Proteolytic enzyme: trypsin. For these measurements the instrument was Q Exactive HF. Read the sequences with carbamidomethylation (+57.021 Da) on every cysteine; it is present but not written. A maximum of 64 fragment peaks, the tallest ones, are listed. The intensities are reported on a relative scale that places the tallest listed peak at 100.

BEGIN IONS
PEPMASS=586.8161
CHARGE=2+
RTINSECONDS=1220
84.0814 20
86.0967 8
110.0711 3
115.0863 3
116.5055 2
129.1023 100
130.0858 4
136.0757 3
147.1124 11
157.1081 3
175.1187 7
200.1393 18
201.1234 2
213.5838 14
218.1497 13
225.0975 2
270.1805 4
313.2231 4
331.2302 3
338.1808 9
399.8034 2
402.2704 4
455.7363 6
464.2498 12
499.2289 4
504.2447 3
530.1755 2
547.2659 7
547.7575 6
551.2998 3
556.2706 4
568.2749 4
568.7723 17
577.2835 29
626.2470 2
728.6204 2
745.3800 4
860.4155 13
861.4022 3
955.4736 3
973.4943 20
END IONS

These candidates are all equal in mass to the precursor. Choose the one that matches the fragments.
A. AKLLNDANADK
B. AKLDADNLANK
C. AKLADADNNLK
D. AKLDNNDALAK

It is D, AKLDNNDALAK. Tally of matched b and y ions: 6 for A, 7 for B, 6 for C and 11 for D.

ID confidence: 0.99
Assignments:
84.08 imm K-NH3
86.10 imm L/I
129.10 y1-H2O
130.09 y1-NH3
147.11 y1
200.14 b2
201.12 y2-NH3
218.15 y2
313.22 b3
331.23 y3
402.27 y4
551.30 y10 2+
745.38 y7
860.42 y8
955.47 b9
973.49 y9